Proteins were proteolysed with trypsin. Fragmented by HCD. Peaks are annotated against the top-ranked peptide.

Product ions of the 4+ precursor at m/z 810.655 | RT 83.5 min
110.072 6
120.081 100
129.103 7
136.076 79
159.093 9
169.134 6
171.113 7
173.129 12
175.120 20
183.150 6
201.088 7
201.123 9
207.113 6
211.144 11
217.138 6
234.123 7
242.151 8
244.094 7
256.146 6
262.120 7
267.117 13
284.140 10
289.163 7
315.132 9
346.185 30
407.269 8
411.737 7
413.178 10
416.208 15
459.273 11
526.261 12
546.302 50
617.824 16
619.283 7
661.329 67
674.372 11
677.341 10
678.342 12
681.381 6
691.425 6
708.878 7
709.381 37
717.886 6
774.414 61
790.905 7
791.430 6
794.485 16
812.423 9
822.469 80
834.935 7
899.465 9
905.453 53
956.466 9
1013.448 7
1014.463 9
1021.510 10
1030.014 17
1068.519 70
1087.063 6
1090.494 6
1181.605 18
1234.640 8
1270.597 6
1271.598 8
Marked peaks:
175.12 y1 +R
289.16 y2 +N
346.19 y3 +G
459.27 y4 +L
546.30 y5 +S
661.33 y6 +D
774.41 y7 +L
905.45 y8 +M
1068.52 y9 +Y
1181.61 y10 +L
416.21 b4
709.38 b7 +PPV
822.47 b8 +L
411.74 b8++
1234.64 b12
617.82 b12++
674.37 b13++ +L
717.89 b14++ +S
834.94 b16++ +YA
899.47 b17++ +E
956.47 b18++ +N
1030.01 b19++ +F
708.88 b14-H2O++
790.91 b15-NH3++
171.11 int LG
173.13 int LS-CO
183.15 int LP-CO
201.09 int AE
201.12 int LS
211.14 int LP
234.12 int NF-CO
244.09 int EN
262.12 int NF
315.13 int AEN
407.27 int PPVL
413.18 int PSNN
526.26 int PSNNL
120.08 imm. F
136.08 imm. Y
Proposed sequence: MAGRPPVLPSNNLSYAENFLYMLDSLGNR (high)
PTMs: none
Calculated mass: 3238.5903 Da
Intensity explained: 82%
Backbone bonds with an ion: 19 of 28
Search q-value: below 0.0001